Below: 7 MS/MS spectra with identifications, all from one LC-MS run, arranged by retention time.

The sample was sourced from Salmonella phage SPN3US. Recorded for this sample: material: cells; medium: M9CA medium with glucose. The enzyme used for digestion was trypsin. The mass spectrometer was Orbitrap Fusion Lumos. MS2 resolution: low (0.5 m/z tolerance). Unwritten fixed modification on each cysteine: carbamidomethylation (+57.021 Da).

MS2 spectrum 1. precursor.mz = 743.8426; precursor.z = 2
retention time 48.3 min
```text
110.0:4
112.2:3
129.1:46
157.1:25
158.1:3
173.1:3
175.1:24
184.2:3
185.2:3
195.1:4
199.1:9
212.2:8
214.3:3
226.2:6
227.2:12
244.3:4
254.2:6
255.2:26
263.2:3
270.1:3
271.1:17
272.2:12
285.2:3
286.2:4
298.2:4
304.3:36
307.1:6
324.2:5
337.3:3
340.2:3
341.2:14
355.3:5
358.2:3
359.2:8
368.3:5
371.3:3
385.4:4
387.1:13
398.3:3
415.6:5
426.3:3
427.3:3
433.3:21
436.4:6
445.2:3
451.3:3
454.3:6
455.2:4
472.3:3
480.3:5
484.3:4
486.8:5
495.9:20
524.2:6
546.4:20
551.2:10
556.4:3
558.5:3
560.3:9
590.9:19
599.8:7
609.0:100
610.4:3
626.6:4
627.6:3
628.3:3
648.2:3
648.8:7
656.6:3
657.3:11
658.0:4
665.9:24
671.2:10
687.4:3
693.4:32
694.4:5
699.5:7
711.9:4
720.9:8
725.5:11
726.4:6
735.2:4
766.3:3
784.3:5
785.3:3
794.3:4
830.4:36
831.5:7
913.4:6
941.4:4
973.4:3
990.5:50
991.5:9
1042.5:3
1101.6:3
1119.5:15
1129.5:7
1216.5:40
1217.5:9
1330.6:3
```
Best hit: GVNPECHFIEER
How sure: 99%
Competing matches: none
Peak annotations: 609.0 y9^2 | 990.5 y7 | 129.1 a2 | 1216.5 y9 | 304.3 y2 | 830.4 y6 | 693.4 y5 | 157.1 b2 | 665.9 y10^2 | 175.1 y1 | 433.3 y3 | 495.9 y7^2 | 546.4 y4 | 271.1 b3 | 1119.5 y8 | 657.3 b6 | 551.2 y8-18^2 | 1217.5 y9 iso1 | 991.5 y7 iso1 | 560.3 y8^2 | 831.5 y6 iso1 | 254.2 b3-17 | 694.4 y5 iso1 | 368.3 b4 | 480.3 b5-17 | 286.2 y2-18 | 110.0 imm(H) | 794.3 b7 | 941.4 b8 | 1330.6 y10 | 766.3 a7 | 1101.6 y8-18 | 340.2 a4

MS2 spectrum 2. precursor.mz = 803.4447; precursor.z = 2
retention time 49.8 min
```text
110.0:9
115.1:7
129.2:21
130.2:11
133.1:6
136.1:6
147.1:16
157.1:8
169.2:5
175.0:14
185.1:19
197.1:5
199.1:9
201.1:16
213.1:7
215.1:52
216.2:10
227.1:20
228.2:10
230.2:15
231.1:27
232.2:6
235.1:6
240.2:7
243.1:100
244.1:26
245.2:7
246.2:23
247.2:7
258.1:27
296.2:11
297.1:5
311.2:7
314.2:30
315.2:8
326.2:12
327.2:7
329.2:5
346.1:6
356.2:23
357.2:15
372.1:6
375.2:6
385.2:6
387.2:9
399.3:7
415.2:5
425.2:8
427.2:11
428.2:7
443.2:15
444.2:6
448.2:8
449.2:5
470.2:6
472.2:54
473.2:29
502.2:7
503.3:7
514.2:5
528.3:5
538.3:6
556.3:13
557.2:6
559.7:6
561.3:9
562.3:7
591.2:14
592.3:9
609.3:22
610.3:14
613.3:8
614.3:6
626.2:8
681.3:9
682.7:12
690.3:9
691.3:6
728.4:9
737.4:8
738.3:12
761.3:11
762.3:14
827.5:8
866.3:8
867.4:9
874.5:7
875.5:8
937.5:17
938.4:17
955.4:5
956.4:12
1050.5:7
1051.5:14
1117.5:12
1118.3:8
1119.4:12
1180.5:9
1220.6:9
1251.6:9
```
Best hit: LEIAELAEKHPEVK
How sure: 99%
Competing matches: none
Peak annotations: 243.1 b2 | 472.2 y4 | 215.1 a2 | 246.2 y2 | 356.2 b3 | 609.3 y5 | 937.5 y8 | 147.1 y1 | 591.2 y5-18 | 556.3 b5 | 1117.5 b10-17 | 427.2 b4 | 110.0 imm(H) | 866.3 y7 | 1118.3 b10-17 iso1 | 737.4 y6 | 1050.5 y9 | 399.3 a4 | 538.3 b5-18 | 557.2 b5 iso1 | 375.2 y3 | 528.3 a5

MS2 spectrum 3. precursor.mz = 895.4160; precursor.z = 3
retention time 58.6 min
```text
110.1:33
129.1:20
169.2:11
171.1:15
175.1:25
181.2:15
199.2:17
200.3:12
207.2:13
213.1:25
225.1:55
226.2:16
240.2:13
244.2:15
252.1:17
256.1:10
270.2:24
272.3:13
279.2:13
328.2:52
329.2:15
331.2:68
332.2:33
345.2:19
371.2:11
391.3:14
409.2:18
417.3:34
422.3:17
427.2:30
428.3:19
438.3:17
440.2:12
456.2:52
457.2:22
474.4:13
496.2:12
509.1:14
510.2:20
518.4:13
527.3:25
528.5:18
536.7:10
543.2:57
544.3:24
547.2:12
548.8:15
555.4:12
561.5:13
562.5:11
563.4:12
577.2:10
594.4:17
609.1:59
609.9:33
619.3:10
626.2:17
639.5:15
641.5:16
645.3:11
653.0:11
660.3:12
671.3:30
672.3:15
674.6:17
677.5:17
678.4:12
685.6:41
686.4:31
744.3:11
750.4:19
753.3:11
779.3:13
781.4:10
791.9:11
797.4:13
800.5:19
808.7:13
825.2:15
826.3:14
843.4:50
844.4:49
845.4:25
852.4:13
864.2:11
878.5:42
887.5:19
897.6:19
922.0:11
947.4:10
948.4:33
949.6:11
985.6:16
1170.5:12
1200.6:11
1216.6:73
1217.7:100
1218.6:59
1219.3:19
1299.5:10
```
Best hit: HSTTPDGM(ox)PDDQAVPTAFEKPDVGR
How sure: 99%
Competing matches: none
Peak annotations: 1216.6 y11 | 331.2 y3 | 543.2 y5 | 225.1 b2 | 843.4 b8 | 685.6 b13^2 | 110.1 imm(H) | 427.2 b4 | 671.3 y6 | 175.1 y1 | 544.3 y5 iso1 | 800.5 y7 | 409.2 b4-18 | 422.3 b8^2 | 672.3 y6 iso1 | 474.4 y8^2 | 272.3 y5^2 | 1170.5 b11 | 947.4 y8

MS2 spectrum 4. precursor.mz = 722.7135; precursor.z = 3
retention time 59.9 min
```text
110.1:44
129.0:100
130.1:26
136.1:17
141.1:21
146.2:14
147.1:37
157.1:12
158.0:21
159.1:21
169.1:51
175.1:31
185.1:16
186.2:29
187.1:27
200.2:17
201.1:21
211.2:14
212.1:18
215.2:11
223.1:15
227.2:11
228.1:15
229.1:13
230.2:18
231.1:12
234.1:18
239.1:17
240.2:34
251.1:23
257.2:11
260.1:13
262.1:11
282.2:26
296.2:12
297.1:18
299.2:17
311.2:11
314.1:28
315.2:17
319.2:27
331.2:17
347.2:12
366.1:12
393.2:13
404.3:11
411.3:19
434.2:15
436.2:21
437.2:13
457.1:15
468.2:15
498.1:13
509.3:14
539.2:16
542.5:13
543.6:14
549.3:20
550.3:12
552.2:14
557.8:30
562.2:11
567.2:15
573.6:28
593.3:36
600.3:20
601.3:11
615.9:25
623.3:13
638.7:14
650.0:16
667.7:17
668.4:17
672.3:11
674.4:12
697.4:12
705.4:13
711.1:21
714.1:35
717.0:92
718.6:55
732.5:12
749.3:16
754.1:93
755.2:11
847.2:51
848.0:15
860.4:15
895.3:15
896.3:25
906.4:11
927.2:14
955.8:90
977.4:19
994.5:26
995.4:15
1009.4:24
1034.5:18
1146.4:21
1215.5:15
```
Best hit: QQGCWATAIRPPTVPVGTAR
How sure: 99%
Competing matches: none
Peak annotations: 129.0 b2^2 | 754.1 y15^2 | 717.0 p-18^3 | 955.8 y18^2 | 718.6 y14^2 | 847.2 y16^2 | 240.2 b2-17 | 175.1 y1 | 314.1 b3 | 994.5 y10 | 159.1 imm(W) | 600.3 y6 | 297.1 b3-17 | 239.1 b2-18 | 995.4 y10 iso1 | 927.2 y17^2 | 347.2 y3 | 157.1 y1-18 | 404.3 y4 | 257.2 b2

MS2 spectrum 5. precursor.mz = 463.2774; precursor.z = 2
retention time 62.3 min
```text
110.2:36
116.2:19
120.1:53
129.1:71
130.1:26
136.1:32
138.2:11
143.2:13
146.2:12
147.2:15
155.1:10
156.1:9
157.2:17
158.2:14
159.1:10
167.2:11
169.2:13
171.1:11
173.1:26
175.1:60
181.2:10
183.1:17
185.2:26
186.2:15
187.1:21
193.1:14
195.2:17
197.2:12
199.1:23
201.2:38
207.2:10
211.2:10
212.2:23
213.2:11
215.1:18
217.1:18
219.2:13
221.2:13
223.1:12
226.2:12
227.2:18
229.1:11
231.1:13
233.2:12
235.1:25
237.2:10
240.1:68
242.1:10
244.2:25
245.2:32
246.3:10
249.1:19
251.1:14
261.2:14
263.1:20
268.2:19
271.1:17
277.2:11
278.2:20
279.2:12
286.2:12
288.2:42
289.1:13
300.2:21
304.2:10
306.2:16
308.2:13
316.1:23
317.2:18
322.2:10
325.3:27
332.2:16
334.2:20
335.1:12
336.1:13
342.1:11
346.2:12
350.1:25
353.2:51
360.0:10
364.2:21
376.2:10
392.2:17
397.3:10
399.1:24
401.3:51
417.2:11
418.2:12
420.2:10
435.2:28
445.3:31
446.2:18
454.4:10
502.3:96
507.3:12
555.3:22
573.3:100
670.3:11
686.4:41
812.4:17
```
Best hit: (pyro)-QQLATLIR
How sure: 99%
Competing matches: none
Peak annotations: 573.3 y5 | 502.3 y4 | 240.1 b2 | 175.1 y1 | 353.2 b3 | 401.3 y3 | 288.2 y2 | 686.4 y6 | 212.2 a2 | 271.1 y2-17 | 336.1 b3-17 | 223.1 b2-17 | 507.3 b5-18 | 454.4 p-18^2

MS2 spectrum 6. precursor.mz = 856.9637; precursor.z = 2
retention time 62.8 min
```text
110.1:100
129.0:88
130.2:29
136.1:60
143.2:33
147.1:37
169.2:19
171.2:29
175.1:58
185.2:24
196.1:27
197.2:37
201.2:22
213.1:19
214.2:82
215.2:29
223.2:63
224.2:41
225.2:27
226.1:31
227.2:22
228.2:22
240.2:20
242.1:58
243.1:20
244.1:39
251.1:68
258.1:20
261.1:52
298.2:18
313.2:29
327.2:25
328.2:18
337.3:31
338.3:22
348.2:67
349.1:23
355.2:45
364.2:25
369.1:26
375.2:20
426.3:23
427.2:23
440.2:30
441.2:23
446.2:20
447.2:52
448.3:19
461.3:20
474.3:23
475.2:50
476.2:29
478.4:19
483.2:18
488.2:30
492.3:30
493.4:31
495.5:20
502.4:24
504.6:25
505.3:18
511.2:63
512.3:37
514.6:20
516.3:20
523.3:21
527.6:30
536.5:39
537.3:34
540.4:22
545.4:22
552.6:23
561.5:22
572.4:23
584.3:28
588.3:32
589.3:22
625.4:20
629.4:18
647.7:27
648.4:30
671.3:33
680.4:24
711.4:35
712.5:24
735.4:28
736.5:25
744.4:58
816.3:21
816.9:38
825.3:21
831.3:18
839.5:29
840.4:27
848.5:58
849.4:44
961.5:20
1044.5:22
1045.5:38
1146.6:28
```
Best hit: QLLHLM(ox)IHSLYSNK
How sure: 99%
Competing matches: none
Peak annotations: 110.1 imm(H) | 129.0 y1-18 | 214.2 a2 | 348.2 y3 | 511.2 y4 | 136.1 imm(Y) | 242.1 b2 | 261.1 y2 | 475.2 b4-17 | 355.2 b3 | 147.1 y1 | 711.4 y6 | 588.3 b5-17 | 337.3 b3-18 | 492.3 b4 | 735.4 b6-17 | 327.2 a3 | 474.3 b4-18 | 961.5 y8

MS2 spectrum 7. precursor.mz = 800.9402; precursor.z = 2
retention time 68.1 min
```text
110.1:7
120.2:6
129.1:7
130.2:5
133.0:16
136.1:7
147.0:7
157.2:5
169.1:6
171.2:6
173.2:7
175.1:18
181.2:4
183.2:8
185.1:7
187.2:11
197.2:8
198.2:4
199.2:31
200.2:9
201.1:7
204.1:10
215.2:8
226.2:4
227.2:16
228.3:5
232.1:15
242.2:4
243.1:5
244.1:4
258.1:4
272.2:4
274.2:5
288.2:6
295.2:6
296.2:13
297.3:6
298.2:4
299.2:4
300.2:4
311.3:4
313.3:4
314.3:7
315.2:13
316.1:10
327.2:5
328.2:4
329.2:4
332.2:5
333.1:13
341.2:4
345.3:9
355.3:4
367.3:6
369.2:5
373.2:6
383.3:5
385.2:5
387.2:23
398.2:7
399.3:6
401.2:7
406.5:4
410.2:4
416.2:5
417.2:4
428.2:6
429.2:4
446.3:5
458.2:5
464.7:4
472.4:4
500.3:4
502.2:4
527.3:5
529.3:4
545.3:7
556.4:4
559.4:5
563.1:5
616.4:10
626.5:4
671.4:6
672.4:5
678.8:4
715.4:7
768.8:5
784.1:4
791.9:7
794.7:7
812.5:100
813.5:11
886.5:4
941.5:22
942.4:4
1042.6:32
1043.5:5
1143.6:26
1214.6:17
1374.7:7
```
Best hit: LICATTEPVGSALLR
How sure: 99%
Competing matches: none
Peak annotations: 812.5 y8 | 1042.6 y10 | 199.2 a2 | 1143.6 y11 | 387.2 b3 | 941.5 y9 | 175.1 y1 | 1214.6 y12 | 227.2 b2 | 813.5 y8 iso1 | 616.4 y6 | 401.2 y3 | 1374.7 y13 | 715.4 y7 | 288.2 y2 | 458.2 b4 | 383.3 y3-18 | 369.2 b3-18 | 1043.5 y10 iso1 | 472.4 y4 | 942.4 y9 iso1 | 886.5 b8